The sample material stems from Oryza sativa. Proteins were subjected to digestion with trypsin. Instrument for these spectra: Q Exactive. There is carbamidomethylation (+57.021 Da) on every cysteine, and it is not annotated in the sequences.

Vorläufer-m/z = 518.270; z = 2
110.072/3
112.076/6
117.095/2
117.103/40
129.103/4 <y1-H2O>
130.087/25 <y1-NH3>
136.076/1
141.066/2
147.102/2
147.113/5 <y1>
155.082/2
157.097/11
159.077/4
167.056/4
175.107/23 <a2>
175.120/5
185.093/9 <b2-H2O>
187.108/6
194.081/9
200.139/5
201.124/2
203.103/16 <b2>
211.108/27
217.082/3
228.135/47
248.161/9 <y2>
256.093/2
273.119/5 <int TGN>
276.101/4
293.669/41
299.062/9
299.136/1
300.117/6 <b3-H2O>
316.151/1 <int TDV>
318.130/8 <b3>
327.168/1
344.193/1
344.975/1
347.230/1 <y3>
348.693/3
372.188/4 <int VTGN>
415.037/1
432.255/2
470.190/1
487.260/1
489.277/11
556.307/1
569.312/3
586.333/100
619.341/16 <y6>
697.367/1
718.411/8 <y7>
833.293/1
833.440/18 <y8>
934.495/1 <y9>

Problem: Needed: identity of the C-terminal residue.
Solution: Lysine, i.e. K.

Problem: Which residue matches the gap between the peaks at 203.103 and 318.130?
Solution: The gap comes to 115.027. The residue that fits is aspartate (D), residue mass 115.027.

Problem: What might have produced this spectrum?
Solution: TTDVTGNVTK
Assignment confidence: very strong, 99%